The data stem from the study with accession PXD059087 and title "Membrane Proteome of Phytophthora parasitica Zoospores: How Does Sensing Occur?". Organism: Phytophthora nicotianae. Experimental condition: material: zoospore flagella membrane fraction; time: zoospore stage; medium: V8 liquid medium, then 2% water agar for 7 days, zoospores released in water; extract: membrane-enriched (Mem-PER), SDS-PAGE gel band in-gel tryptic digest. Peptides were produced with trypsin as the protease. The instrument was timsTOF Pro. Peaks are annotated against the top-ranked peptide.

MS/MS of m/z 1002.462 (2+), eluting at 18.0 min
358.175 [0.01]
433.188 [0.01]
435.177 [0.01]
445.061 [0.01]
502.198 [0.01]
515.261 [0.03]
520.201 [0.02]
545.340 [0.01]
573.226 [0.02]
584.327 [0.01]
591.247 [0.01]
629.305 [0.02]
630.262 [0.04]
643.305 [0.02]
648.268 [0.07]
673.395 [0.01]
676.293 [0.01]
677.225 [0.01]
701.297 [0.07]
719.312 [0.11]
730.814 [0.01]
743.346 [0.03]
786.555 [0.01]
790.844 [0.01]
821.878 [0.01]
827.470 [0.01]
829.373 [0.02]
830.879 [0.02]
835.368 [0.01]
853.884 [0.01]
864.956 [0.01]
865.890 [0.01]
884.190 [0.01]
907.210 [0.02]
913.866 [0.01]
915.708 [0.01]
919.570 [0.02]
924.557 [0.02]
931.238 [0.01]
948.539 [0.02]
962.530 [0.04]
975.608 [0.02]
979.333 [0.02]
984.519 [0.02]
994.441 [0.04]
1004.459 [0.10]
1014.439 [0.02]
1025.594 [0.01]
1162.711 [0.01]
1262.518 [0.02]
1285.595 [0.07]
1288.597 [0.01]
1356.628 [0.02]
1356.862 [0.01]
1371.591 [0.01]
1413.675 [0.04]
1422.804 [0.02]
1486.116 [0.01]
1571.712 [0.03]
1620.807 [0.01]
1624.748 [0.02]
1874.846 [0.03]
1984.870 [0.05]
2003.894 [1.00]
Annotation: 515.261: y4, 629.305: y5, 1285.595: y11, 643.305: y11^2+, 1356.628: y12, 1413.675: y13, 1571.712: y15, 821.878: y16^2+, 1874.846: y18, 520.201: b5, 591.247: b6, 648.268: b7, 719.312: b8, 1262.518: b13, 1624.748: y16-H2O, 502.198: b5-H2O, 573.226: b6-H2O, 630.262: b7-H2O, 701.297: b8-H2O, 2003.894: parent
Call: ETMASAGAPSNNMINQDPR
How sure: 0.90
Modified residues: none; Calculated mass: 2002.8837 Da; Intensity explained: 67%; Cleavages seen: 10 of 18; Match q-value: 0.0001; Observed mass: 2002.909 Da